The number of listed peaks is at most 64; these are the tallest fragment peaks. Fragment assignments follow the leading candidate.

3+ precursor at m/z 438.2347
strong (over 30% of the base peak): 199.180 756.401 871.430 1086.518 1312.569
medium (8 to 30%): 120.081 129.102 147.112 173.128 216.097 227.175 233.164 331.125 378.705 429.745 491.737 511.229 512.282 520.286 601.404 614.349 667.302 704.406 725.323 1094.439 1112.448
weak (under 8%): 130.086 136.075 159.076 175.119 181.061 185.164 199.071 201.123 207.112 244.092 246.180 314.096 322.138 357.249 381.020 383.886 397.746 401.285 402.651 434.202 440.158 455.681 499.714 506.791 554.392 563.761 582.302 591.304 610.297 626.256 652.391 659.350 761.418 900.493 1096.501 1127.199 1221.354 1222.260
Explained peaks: {"imm. F": 120.081, "y1-H2O": 129.102, "y1-NH3": 130.086, "y1": 147.112, "int LS-CO": 173.128, "a2": 199.180, "int LS": 201.123, "int SQ": 216.097, "b2": 227.175, "int QD": 244.092, "y2": 246.180, "int SQD": 331.125, "y6 2+": 378.705, "y8-NH3 2+": 491.737, "int PFHE": 511.229, "y4": 512.282, "y10-H2O 2+": 591.304, "int PFHEV": 610.297, "y5": 659.350, "y6": 756.401, "y7": 871.430, "y9": 1086.518}
First choice: LLSQDPFHEVK
Probability correct: 99%
Formula: C60H93N15O18
Error: -0.0 ppm
Share of listed intensity explained: 57%
Cleavages seen: 7 of 10
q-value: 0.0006
Precursor neutral mass: 1311.682 Da

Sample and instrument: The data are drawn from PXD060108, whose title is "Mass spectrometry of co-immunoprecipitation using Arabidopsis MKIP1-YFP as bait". The sample was sourced from Arabidopsis thaliana. Digestion enzyme: trypsin. Spectra were acquired on Q Exactive. Multiply charged fragments may be listed at their singly charged m/z, since the data were charge-deconvoluted.